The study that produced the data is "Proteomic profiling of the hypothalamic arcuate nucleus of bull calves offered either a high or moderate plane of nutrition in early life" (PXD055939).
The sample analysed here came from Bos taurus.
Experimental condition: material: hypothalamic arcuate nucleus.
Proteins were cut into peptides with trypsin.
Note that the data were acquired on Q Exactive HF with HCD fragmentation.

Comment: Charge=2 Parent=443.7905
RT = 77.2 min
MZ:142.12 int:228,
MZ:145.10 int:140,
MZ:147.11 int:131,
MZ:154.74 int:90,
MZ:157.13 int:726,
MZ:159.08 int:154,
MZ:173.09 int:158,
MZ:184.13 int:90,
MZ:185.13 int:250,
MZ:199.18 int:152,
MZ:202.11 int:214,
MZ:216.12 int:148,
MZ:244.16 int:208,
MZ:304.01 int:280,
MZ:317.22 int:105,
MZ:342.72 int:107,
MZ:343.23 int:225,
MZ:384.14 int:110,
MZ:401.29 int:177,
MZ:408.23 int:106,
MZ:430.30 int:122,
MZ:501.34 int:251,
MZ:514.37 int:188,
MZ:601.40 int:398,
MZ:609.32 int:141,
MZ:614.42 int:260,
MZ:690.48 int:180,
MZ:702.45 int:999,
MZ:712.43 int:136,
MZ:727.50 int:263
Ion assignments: 401.29 [y3 +LLR], 514.37 [y4 +L], 601.40 [y5 +S], 702.45 [y6 +T], 185.13 [b2 +AL], 342.72 [y6-H2O++], 157.13 [a2]
Call: ALTSLLLR [very high]
Modified residues: none
Theoretical neutral mass: 885.5648 Da
Error: +1.9 ppm
Share of listed intensity explained: 42%
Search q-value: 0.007
Residues the ladder does not order: A1-L2, L6-R8
Looks chimeric with: SALLALGLK, 2+, precursor 443.29. Ions: 147.11 [y1], 159.08 [b2], 317.22 [y3], 430.30 [y4], 501.34 [y5], 614.42 [y6], 727.50 [y7]